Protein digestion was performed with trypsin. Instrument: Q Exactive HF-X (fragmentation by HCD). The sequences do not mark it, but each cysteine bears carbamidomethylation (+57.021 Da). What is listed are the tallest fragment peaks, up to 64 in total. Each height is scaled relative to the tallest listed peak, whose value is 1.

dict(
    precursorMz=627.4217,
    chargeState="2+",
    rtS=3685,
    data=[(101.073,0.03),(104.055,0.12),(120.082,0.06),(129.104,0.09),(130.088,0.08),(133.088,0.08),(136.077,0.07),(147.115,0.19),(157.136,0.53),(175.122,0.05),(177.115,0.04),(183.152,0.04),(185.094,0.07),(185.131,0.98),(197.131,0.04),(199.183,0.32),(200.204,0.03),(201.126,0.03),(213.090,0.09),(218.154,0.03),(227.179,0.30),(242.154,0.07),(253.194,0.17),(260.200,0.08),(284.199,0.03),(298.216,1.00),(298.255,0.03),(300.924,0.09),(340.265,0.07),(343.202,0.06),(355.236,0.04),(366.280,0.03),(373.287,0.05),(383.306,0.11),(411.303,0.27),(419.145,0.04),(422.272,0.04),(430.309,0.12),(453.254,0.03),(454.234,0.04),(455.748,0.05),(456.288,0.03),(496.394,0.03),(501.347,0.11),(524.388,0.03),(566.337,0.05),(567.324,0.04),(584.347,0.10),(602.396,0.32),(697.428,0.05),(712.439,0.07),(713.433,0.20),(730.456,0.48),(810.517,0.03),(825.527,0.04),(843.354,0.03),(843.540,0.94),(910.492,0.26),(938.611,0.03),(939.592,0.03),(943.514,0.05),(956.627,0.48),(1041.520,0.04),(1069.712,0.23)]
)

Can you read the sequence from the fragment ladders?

The precursor ion at m/z 627.4217 carries charge 2+, so its neutral mass is 1252.829 Da.

Reading from the C-terminal end, the y series starts at water plus a proton (19.018):
y1 147.115: +128.097 = K
y2 260.200: +113.085 = L/I
y3 373.287: +113.087 = L/I
y4 430.309: +57.022 = G
y5 501.347: +71.038 = A
y6 602.396: +101.049 = T
y7 730.456: +128.060 = Q
y8 843.540: +113.084 = L/I
y9 956.627: +113.087 = L/I
y10 1069.712: +113.085 = L/I
Subtract the last y ion from the whole peptide (MH+): 184.12 = a gap (could be A + L/I, in either order)

The b series goes from the N-terminus, and its starting value is a proton (1.007):
b2 185.131: +184.124 = a gap (could be A + L/I, in either order)
b3 298.216: +113.085 = L/I
b4 411.303: +113.087 = L/I
b5 524.388: +113.085 = L/I

The steps fix [gap 184.124]LLLQTAGLLK, where a mass stands for residues that they leave open. Read L as L or I.

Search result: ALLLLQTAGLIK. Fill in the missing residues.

Gap 184.124 -> AL (184.121)
The whole peptide comes to 1252.812 Da, against 1252.829 measured.

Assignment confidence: 99%
Marked peaks: 147.115 [y1]; 260.200 [y2]; 373.287 [y3]; 430.309 [y4]; 501.347 [y5]; 602.396 [y6]; 730.456 [y7]; 843.540 [y8]; 422.272 [y8++]; 956.627 [y9]; 1069.712 [y10]; 185.131 [b2]; 298.216 [b3]; 411.303 [b4]; 524.388 [b5]; 129.104 [y1-H2O]; 130.088 [y1-NH3]; 712.439 [y7-H2O]; 713.433 [y7-NH3]; 825.527 [y8-H2O]; 938.611 [y9-H2O]; 939.592 [y9-NH3]; 157.136 [a2]; 383.306 [a4]; 496.394 [a5]; 199.183 [int. LL-CO]; 227.179 [int. LL]; 242.154 [int. LQ]; 284.199 [int. GLI]; 340.265 [int. LLL]; 343.202 [int. LQT]; 355.236 [int. LLQ]; 456.288 [int. LLQT]; 101.073 [imm. Q]